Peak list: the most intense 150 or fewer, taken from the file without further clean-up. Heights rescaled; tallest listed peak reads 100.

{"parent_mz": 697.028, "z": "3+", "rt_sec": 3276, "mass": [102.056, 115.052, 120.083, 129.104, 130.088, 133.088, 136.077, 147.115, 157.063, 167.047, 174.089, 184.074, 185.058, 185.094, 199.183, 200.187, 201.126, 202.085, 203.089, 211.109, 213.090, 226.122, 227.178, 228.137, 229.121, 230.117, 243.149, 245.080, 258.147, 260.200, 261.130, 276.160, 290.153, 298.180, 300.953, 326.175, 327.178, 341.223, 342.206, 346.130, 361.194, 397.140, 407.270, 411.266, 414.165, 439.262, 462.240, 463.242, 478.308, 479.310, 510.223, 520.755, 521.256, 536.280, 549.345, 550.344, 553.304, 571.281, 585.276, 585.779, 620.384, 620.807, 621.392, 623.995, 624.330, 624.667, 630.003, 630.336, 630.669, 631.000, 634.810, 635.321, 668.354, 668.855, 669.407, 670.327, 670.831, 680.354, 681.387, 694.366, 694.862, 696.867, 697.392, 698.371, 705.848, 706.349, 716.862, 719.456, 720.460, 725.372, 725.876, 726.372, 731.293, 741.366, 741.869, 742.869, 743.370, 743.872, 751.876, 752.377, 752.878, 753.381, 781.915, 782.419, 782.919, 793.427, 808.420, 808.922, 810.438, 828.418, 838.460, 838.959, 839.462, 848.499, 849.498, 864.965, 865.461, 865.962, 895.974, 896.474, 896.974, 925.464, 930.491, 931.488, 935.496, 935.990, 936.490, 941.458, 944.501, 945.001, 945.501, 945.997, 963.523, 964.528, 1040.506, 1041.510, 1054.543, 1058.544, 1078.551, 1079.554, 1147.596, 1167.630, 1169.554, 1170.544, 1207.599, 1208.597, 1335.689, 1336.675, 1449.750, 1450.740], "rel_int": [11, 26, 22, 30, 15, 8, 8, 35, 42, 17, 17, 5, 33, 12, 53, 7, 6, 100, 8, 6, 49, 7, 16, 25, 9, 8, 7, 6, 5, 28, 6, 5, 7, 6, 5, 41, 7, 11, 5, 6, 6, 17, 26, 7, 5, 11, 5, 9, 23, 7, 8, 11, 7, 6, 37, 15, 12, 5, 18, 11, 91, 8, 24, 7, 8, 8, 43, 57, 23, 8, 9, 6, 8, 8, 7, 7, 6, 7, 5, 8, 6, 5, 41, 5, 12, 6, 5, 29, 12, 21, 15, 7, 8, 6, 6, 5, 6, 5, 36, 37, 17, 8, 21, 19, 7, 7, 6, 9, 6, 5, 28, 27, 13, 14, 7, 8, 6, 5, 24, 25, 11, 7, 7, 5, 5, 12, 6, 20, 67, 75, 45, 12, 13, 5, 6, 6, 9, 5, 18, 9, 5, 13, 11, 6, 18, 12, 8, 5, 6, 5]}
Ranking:
#1 SNPDLLNKEDDEVAAAFLK - high, 99%
Mods: none
Elemental formula: C91H145N23O33
Bonds covered: 17 of 18
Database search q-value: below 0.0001
Observed mass: 2088.062 Da
Order not shown by the fragments: S1-N2
Peak labels: immonium E 102.056 | immonium F 120.083 | y1-18 129.104 | y1-17 130.088 | y1 147.115 | a2 174.089 | b2-18 184.074 | b2-17 185.058 | internal PD-28 185.094 | internal LL-28 199.183 | internal LL-28 13C 200.187 | internal DL-28 201.126 | b2 202.085 | b2 13C 203.089 | internal PD 213.090 | internal LL 227.178 | internal LN 228.137 | internal DL 229.121 | internal NK 243.149 | internal ED 245.080 | internal KE 258.147 | y2 260.200 | internal AAF 290.153 | internal PDL 326.175 | internal PDL 13C 327.178 | internal LLN 341.223 | internal DLL 342.206 | internal AAAF 361.194 | b4-17 397.140 | y3 407.270 | b4 414.165 | internal PDLL 439.262 | y4 478.308 | y4 13C 479.310 | b5-17 510.223 | y5 549.345 | y5 13C 550.344 | internal PDLLN 553.304 | y6 620.384 | y6 13C 621.392 | y17^3+ 630.003 | y17^3+ 13C 630.336 | y17^3+ 13C2 630.669 | y17^3+ 13C3 631.000 | y12^2+ 668.354 | y12^2+ 13C 668.855 | y13-17^2+ 716.862 | y7 719.456 | y7 13C 720.460 | y13^2+ 725.372 | y13^2+ 13C 725.876 | y13^2+ 13C2 726.372 | y14^2+ 781.915 | y14^2+ 13C 782.419 | y14^2+ 13C2 782.919 | y15^2+ 838.460 | y15^2+ 13C 838.959 | y15^2+ 13C2 839.462 | y8 848.499 | y8 13C 849.498 | y16^2+ 895.974 | y16^2+ 13C 896.474 | y16^2+ 13C2 896.974 | y17-18^2+ 935.496 | y17-17^2+ 935.990 | y17-17^2+ 13C 936.490 | y17^2+ 944.501 | y17^2+ 13C 945.001 | y17^2+ 13C2 945.501 | y17^2+ 13C3 945.997 | y9 963.523 | y9 13C 964.528 | y10 1078.551 | y10 13C 1079.554 | y11 1207.599 | y11 13C 1208.597 | y12 1335.689 | y13 1449.750

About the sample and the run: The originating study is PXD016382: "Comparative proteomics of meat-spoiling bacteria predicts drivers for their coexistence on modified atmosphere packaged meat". Sample details: material: bacterial cells; medium: meat simulation medium; time: exponential growth phase. Digested with trypsin. Mass spectrometer: Q Exactive HF-X. Fragmentation method: HCD.